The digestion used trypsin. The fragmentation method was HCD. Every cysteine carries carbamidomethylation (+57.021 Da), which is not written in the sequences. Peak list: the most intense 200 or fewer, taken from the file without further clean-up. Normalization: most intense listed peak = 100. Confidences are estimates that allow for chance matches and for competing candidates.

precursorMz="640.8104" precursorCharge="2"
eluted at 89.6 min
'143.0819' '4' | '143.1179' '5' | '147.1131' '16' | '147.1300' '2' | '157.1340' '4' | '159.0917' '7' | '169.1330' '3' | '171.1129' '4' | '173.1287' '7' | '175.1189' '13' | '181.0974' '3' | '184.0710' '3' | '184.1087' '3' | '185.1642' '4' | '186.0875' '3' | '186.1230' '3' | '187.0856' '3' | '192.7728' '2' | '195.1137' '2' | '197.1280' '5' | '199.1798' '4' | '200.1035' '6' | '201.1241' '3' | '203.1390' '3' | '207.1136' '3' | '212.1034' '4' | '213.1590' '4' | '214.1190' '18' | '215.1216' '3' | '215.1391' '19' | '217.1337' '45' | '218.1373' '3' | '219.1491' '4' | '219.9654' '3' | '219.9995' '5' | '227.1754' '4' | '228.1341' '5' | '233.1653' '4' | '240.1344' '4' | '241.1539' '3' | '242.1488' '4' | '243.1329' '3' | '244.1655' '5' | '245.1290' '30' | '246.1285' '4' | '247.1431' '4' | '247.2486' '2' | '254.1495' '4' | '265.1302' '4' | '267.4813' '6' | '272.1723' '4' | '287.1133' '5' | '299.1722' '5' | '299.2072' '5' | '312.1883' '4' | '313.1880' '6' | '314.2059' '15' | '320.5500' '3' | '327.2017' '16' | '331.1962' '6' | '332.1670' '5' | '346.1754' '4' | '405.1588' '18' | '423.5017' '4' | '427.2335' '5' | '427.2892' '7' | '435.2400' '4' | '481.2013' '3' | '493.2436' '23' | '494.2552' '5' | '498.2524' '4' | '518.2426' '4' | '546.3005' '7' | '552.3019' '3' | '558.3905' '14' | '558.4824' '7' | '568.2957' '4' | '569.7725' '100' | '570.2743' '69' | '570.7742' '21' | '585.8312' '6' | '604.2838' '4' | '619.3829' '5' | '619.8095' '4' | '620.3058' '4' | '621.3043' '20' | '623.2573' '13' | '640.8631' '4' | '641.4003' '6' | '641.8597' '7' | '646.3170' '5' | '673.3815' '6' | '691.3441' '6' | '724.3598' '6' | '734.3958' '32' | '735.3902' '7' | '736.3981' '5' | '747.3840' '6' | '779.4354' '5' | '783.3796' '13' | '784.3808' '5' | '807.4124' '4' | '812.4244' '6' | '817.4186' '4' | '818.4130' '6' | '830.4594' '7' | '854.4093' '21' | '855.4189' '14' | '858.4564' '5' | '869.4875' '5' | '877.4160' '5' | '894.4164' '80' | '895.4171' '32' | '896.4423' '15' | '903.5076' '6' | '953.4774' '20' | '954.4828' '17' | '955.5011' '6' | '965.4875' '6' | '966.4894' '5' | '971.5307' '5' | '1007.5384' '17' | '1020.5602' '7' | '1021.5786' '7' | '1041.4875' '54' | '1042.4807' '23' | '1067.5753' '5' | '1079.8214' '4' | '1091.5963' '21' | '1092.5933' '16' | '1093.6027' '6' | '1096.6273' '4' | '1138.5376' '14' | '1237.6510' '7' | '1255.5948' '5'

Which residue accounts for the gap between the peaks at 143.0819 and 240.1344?
The spacing of 97.0525 matches proline (P), whose residue mass is 97.0528.

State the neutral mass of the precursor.
1279.606 Da; that is (m/z − 1.00728) times 2.

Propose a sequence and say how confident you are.
[Carbamyl]-VPFCLQSCVK
Estimated probability: 0.99

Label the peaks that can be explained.
147.1131: y1, 493.2436: y4, 621.3043: y5, 734.3958: y6, 894.4164: y7, 1041.4875: y8, 1138.5376: y9, 569.7725: y9^2, 143.0819: b1, 240.1344: b2, 604.2838: y5-NH3, 405.1588: int(PFC), 518.2426: int(PFCL), 570.2743: y9^2 isotope, 570.7742: y9^2 2nd isotope, 895.4171: y7 isotope

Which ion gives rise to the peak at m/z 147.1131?
The peak at m/z 147.1131 is the ion y1, which here means the last residue (K), charge 1+.

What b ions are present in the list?
b1 and b2.